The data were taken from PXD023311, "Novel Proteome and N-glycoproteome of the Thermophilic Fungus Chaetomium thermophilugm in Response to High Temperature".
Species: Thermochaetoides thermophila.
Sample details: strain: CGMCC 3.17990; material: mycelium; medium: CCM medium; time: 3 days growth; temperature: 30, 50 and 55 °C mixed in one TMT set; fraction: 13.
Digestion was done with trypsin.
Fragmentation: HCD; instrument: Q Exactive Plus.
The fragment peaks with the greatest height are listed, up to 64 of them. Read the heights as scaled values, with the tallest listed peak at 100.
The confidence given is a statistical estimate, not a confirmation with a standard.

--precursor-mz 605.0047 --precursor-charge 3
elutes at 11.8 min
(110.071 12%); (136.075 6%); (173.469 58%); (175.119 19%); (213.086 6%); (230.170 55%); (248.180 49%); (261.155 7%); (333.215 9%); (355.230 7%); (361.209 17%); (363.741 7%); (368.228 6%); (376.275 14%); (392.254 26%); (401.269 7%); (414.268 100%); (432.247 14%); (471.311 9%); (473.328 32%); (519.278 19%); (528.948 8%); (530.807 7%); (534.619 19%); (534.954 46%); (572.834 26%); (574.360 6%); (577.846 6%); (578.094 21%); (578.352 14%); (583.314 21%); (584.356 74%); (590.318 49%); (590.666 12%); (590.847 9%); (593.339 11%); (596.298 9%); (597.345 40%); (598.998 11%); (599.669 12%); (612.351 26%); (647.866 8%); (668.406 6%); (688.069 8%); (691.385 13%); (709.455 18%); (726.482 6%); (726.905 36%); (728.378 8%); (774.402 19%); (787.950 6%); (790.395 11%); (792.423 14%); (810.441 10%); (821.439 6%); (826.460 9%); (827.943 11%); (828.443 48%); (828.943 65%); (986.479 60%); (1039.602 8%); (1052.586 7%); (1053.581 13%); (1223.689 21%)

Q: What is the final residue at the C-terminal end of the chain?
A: K (lysine).

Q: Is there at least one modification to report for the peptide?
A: Yes, as follows: a TMT 6/10/11-plex tag on the N-terminus and a TMT 6/10/11-plex tag on K13.

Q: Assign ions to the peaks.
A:
414.268	y5^2+
986.479	b8
230.170	cleaved tag
590.318	b4
726.905	y12^2+
473.328	y2
612.351	y9^2+
1223.689	y9
519.278	b3
774.402	b6
709.455	y4-17
361.209	b1
376.275	y1
432.247	b2
691.385	y11^2+
598.998	prec-18^3+
333.215	a1
647.866	y10^2+
1039.602	y7
363.741	y4^2+
355.230	y4-17^2+
726.482	y4

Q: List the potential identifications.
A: [+229.1629]-MASAPSPDTPRPK[+229.1629]
Assignment confidence: 0.99

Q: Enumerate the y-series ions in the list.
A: y1, y2, y4, y5, y7, y9, y10, y11 and y12.